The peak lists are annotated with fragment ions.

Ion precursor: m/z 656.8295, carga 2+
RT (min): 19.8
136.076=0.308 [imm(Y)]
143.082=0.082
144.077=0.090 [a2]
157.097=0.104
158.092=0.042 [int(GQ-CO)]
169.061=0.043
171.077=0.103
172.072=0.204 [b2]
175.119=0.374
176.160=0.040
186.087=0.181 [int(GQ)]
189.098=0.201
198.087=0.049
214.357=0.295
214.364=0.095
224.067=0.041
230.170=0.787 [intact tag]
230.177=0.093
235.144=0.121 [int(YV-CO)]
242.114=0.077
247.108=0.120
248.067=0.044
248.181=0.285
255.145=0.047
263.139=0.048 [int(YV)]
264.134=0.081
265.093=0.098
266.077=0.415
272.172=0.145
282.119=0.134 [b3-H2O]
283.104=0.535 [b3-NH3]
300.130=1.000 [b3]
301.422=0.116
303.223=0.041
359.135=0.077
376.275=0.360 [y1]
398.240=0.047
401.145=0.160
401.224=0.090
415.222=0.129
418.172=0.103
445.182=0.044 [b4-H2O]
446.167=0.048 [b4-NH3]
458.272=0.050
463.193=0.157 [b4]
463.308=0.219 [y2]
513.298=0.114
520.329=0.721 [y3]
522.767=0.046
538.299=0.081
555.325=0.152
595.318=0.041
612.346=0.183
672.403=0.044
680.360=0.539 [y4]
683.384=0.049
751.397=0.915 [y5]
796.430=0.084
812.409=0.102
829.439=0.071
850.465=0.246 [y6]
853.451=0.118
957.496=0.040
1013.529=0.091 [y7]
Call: NGQYVAC[Carbamidomethyl]GSK[TMT6plex] (99%)
Precursor mass error: +0.0 ppm; Matched intensity: 59%; Protein: U3 small nucleolar RNA-associated protein 18 homolog (Utp18, Q5SSI6); Residues: 432-441; Organism: Mus musculus; Measured neutral mass: 1311.644 Da

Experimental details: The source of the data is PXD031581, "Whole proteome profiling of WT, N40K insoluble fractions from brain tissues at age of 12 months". Sample species: Mus musculus. Hippocampus extracted with RIPA; insoluble pellet in 8 M urea/2% SDS, in-gel digestion, TMT labeling, basic pH RP-HPLC into 80 fractions, 2.5 h C18 nanoLC gradient, Q Exactive HF data-dependent MS/MS. Sample details: run type: fraction series; material: hippocampus; time: 12 months of age; extract: RIPA-insoluble fraction (8 M urea, 2% SDS); tmt mix: wild type and N40K transgenic; fraction: 25. The digestion used trypsin. Fragmentation: HCD; instrument: Q Exactive HF.